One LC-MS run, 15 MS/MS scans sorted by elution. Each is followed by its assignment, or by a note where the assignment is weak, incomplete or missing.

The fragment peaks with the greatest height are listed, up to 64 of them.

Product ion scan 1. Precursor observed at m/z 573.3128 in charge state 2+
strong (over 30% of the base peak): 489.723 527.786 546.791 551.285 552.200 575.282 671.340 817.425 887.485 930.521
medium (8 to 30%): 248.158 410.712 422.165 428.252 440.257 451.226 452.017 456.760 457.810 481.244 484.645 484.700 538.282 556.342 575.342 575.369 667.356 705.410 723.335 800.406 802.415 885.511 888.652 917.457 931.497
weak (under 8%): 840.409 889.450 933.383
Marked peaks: none
Candidate: no confident match
Measured neutral mass: 1144.611 Da

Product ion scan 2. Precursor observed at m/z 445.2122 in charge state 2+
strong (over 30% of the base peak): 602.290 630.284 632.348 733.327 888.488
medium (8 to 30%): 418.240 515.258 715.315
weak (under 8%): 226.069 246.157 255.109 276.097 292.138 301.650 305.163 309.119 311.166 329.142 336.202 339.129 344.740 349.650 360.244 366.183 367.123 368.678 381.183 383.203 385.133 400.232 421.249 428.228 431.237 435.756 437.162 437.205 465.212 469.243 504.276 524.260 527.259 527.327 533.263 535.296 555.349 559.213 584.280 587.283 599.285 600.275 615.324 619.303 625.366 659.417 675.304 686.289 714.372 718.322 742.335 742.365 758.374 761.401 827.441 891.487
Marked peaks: none
Candidate: none found
Measured neutral mass: 888.410 Da

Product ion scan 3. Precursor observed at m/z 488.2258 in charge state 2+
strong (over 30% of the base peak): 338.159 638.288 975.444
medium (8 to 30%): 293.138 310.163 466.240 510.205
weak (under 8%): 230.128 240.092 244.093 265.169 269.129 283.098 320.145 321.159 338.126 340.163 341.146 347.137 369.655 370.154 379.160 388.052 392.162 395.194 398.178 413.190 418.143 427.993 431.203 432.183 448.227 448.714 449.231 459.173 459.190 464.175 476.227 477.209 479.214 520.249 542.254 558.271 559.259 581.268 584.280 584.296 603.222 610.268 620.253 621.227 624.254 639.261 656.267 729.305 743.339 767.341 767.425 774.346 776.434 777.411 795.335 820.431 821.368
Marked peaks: none
Candidate: no reliable match
Measured neutral mass: 974.437 Da

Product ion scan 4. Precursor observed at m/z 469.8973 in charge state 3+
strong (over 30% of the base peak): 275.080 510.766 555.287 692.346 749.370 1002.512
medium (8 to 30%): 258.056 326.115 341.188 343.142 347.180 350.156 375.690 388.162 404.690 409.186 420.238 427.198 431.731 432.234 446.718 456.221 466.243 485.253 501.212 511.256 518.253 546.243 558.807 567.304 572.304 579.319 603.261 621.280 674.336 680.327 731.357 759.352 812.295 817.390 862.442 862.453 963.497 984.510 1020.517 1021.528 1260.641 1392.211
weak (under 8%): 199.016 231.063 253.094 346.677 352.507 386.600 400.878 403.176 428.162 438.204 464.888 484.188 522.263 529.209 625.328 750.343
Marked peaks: none
Candidate: none found
Measured neutral mass: 1406.670 Da

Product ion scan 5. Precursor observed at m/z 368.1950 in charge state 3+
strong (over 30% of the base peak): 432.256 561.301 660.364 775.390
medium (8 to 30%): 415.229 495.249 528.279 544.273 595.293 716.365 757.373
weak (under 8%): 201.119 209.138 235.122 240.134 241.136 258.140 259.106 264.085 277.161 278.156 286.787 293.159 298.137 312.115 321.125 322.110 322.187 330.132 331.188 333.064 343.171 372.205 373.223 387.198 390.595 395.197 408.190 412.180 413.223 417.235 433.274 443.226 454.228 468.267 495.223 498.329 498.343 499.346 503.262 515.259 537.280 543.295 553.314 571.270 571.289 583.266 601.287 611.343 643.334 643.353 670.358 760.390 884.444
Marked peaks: none
Candidate: unknown
Measured neutral mass: 1101.563 Da

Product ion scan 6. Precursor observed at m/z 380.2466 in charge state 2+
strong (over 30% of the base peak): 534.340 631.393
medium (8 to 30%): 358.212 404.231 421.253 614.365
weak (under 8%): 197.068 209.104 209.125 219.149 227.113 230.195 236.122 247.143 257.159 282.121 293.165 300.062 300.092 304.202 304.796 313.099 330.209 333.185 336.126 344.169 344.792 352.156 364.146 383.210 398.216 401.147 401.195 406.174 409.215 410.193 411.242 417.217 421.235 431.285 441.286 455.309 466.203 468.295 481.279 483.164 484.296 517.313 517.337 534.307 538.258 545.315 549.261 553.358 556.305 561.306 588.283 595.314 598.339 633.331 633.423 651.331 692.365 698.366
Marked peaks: none
Candidate: no reliable match
Measured neutral mass: 758.479 Da

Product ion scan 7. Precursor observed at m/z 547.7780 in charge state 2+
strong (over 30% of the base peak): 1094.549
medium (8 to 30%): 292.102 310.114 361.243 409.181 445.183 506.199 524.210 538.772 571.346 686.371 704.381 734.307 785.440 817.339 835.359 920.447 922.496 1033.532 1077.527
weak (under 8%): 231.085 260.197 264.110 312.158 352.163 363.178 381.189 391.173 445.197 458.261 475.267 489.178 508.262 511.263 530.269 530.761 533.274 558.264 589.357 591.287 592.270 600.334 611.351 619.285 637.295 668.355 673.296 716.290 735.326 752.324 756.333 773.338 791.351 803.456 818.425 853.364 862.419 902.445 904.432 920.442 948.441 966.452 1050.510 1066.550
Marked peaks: none
Candidate: none found
Measured neutral mass: 1093.541 Da

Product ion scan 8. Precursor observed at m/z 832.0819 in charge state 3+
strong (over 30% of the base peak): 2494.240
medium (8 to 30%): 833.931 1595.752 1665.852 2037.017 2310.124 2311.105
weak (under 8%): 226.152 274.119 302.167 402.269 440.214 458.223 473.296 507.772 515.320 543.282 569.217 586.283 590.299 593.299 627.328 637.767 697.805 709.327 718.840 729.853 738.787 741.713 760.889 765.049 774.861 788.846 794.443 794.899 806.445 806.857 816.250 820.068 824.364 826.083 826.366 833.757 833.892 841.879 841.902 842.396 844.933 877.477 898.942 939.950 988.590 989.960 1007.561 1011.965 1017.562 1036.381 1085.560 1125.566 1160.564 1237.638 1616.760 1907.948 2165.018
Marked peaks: none
Candidate: no peptide assigned
Measured neutral mass: 2493.224 Da
Several fragments fit a peptide of similar m/z: LASGQQLISHGSGGDAHAAFDAALAK, 3+, precursor 831.75. Ions: y4 402.27, y8 806.45, y9 877.48, y17 1595.75, y21 2037.02

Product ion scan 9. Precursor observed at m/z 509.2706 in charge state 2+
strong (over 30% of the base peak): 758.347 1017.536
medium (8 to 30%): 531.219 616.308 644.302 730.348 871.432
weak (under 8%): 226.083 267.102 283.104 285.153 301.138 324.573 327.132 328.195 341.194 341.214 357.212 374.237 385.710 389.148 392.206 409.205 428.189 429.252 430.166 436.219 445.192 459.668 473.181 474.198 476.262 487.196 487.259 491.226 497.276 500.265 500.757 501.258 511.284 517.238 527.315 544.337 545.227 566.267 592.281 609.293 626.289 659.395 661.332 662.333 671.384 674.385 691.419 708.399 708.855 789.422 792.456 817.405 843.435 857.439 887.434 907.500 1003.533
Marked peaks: none
Candidate: none found
Measured neutral mass: 1016.527 Da

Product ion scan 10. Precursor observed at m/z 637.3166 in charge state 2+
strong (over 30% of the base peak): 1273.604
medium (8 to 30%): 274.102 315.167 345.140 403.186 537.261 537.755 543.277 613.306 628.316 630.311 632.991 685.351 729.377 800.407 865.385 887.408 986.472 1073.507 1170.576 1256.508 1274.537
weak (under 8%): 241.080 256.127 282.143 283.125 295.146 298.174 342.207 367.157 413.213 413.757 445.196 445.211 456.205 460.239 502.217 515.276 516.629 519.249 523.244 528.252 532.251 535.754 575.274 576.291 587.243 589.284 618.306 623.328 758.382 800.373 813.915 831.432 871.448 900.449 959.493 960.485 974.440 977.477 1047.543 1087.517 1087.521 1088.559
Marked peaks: none
Candidate: unidentified
Measured neutral mass: 1272.619 Da

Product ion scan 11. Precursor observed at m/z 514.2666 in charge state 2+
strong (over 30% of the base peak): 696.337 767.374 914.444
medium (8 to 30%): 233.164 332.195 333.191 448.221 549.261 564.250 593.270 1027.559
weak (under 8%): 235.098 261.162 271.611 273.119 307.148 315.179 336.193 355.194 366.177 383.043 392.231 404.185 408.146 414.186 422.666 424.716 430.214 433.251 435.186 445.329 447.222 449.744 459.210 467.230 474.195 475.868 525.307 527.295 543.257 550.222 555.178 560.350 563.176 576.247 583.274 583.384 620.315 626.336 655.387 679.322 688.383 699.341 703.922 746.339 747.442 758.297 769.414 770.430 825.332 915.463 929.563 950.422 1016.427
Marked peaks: none
Candidate: not identified
Measured neutral mass: 1026.519 Da

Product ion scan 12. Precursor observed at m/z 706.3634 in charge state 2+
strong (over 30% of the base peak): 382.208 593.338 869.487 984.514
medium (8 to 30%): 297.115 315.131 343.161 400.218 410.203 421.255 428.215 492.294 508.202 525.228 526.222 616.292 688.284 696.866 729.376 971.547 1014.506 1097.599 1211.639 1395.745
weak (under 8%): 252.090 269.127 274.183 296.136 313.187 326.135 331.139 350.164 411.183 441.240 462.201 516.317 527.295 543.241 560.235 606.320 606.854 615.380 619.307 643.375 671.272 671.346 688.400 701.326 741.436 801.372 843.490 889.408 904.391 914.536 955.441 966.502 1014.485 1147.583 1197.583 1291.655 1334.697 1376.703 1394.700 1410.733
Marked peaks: none
Candidate: unknown
Measured neutral mass: 1410.712 Da
Several fragments fit a peptide of similar m/z: QANIDYLTAFVR, 2+, precursor 705.87. Ions: y3 421.26, y4 492.29, y5 593.34, y7 869.49, y8 984.51, y9 1097.60, y10 1211.64

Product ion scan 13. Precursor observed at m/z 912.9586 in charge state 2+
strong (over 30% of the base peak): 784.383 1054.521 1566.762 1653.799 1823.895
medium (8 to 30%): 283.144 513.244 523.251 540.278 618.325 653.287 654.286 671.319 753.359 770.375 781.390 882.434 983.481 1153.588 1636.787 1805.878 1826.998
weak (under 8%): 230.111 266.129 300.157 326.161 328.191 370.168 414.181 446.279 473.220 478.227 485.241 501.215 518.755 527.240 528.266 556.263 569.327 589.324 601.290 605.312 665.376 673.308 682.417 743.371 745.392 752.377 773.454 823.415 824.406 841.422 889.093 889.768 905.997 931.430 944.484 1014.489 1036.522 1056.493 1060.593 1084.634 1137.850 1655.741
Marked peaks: none
Candidate: none found
Measured neutral mass: 1823.903 Da
Several fragments fit a peptide of similar m/z: AVSPANMVATTYGDWLK, 2+, precursor 912.45. Ions: y3 446.28, b6 540.28, y5 618.33, b7 671.32, y6 781.39, b9 841.42, y7 882.43, y8 983.48, y9 1054.52, y10 1153.59, y14 1566.76, y15 1653.80

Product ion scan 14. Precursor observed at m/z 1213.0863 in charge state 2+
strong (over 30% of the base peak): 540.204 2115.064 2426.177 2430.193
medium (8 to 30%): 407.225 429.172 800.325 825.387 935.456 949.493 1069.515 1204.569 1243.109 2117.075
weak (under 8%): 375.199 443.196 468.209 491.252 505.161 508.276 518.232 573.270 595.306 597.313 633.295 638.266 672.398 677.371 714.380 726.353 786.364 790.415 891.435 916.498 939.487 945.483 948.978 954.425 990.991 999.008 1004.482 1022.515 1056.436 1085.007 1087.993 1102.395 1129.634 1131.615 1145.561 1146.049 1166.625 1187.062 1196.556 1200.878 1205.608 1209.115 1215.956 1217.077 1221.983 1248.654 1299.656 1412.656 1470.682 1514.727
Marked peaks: none
Candidate: no reliable match
Measured neutral mass: 2424.158 Da

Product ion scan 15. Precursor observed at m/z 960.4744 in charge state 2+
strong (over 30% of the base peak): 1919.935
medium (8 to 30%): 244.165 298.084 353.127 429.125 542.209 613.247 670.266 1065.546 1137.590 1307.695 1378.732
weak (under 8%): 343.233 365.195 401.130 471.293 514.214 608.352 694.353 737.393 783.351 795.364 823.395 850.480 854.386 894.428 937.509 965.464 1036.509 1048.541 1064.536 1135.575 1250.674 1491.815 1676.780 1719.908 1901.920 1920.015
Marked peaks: none
Candidate: no confident match
Measured neutral mass: 1918.934 Da

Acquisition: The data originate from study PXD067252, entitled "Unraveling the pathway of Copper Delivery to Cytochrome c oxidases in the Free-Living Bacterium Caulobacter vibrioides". In terms of species, the sample is from Caulobacter vibrioides NA1000. Proteolysis was carried out with trypsin. Tandem mass spectra were obtained on timsTOF Pro.